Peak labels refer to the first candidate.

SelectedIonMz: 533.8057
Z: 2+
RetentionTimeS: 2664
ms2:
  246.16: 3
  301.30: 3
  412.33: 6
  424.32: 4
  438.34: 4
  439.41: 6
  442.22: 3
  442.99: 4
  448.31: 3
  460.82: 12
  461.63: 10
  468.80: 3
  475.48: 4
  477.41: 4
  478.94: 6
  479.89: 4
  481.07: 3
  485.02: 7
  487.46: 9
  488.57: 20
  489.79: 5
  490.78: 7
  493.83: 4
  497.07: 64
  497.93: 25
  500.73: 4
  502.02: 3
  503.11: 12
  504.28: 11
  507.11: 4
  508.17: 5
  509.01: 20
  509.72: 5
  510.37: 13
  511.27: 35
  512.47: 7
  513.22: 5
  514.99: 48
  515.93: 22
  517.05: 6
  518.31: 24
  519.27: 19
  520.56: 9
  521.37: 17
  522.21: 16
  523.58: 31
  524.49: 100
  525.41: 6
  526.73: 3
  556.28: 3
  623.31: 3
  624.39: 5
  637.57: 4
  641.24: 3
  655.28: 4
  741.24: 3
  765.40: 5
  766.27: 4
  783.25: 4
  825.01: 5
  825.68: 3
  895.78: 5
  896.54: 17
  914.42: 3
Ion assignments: 412.33 is y3 +QMK[+6.0201] | 511.27 is y4 +V | 624.39 is y5 +I | 896.54 is y8 +ASN | 556.28 is b6 | 655.28 is b7 +V | 914.42 is b9 +QM | 765.40 is b8-H2O | 524.49 is precursor-H2O++ | 512.47 is y4 13C
Likeliest peptide: VAASNIVQMK[+6.0201] - 0.99
Formula: C39[13C]6H81N13O14S
Error: +1.9 ppm
Explained intensity: 25%
Backbone bonds with an ion: 5 of 9
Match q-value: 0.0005
Source protein: Proteasome subunit beta type-2 (Psmb2, Q9R1P3)
Protein's organism: Mus musculus
Neutral mass: 1065.597 Da

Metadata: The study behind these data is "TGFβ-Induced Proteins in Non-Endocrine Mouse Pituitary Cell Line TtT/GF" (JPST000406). Biological source: Mus musculus. Sample conditions: strain: TtT/GF; material: cultured cells; silac mix: vehicle (light) and SB431542 TGFβ receptor I inhibitor (heavy); fraction: fraction 19. The digesting enzyme was trypsin. What were the spectra measured on? LTQ Orbitrap. Fragment tolerance: 0.5 m/z.